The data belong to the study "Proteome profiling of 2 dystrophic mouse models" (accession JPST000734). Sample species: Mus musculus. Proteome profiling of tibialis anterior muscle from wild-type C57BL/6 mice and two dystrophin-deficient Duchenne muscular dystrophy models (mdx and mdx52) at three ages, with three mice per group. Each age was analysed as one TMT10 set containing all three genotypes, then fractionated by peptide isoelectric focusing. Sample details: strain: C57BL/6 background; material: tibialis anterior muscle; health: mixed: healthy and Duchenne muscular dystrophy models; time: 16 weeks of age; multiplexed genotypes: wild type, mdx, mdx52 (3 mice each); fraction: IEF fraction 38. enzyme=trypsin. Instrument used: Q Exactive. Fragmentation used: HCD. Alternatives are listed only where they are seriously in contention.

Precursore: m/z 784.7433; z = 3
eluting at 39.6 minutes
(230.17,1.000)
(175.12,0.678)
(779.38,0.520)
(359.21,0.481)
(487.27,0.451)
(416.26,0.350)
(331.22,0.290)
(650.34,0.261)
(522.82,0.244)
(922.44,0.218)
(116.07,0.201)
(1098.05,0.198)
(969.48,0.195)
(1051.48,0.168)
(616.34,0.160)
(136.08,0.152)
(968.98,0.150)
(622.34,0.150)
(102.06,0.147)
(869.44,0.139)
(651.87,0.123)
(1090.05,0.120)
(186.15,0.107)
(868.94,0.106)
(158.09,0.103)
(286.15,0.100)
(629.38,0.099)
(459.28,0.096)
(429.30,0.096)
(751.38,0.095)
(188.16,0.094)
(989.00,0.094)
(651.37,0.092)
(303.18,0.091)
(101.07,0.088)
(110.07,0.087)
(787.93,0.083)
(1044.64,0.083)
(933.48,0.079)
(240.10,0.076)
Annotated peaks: 175.12 -> y1; 303.18 -> y2; 416.26 -> y3; 616.34 -> y5; 1044.64 -> y7; 522.82 -> y7++; 651.37 -> y9++; 933.48 -> y13++; 359.21 -> b1; 487.27 -> b2; 650.34 -> b3; 779.38 -> b4; 922.44 -> b5; 1051.48 -> b6; 868.94 -> b10++; 968.98 -> b12++; 158.09 -> y1-NH3; 286.15 -> y2-NH3; 989.00 -> y14-NH3++; 331.22 -> a1; 459.28 -> a2; 622.34 -> a3; 751.38 -> a4; 429.30 -> internal-AK(tmt); 629.38 -> internal-EAK(tmt)A; 101.07 -> Q immonium; 102.06 -> E immonium; 136.08 -> Y immonium; 230.17 -> whole tag; 651.87 -> y9++ 13C; 869.44 -> b10++ 13C; 969.48 -> b12++ 13C
Assignment: (tmt)-EQYEE(me)EQEAK(tmt)AELQR
Confidence: 85%
Mods: a TMT 6/10/11-plex tag on the N-terminus, methylation on E5 and a TMT 6/10/11-plex tag on K10; Chemical formula: C95[13C]8H164N24[15N]2O36; Calculated monoisotopic mass: 2351.2011 Da; Precursor mass error: +3.0 ppm; Cleavages seen: 11 of 14; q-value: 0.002; Order not shown by the fragments: Q7-E8, A9-K10, A11-E12